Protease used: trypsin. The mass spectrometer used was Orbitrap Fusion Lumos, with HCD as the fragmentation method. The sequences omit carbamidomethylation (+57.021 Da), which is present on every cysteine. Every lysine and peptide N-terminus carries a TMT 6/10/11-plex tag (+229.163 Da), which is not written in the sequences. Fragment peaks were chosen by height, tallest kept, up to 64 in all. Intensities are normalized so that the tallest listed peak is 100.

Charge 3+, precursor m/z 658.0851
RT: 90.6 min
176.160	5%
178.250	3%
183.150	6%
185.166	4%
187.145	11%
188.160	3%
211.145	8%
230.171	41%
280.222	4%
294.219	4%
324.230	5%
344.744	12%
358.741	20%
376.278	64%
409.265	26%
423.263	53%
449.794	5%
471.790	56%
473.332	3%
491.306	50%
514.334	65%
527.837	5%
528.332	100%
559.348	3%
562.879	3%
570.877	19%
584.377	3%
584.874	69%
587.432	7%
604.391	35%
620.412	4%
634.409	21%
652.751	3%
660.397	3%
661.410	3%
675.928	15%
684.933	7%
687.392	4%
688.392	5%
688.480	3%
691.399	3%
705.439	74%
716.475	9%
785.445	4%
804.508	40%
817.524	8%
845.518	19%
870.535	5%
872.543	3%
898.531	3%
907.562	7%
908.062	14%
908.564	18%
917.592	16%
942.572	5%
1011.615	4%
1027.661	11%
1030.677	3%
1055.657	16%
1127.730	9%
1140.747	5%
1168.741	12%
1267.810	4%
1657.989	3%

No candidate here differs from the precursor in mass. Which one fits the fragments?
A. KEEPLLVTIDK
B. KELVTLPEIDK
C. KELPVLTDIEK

The peptide is KEEPLLVTIDK (A). Counting the matched b and y ions gives 23 for A, 9 for B and 6 for C.

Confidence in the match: 0.99
Assignments: int. PL-CO = 183.150 | int. PL = 211.145 | tag ion = 230.171 | b1²⁺ = 294.219 | int. PLL = 324.230 | b2²⁺ = 358.741 | y1 = 376.278 | b3²⁺ = 423.263 | b4²⁺ = 471.790 | y2 = 491.306 | b5²⁺ = 528.332 | b6²⁺ = 584.874 | b1 = 587.432 | y3 = 604.391 | b7²⁺ = 634.409 | b8-H2O²⁺ = 675.928 | b8²⁺ = 684.933 | a2 = 688.480 | y4 = 705.439 | b2 = 716.475 | y5 = 804.508 | a3 = 817.524 | b3 = 845.518 | y6 = 917.592 | b4 = 942.572 | a5 = 1027.661 | y7 = 1030.677 | b5 = 1055.657 | y8 = 1127.730 | a6 = 1140.747 | b6 = 1168.741 | b7 = 1267.810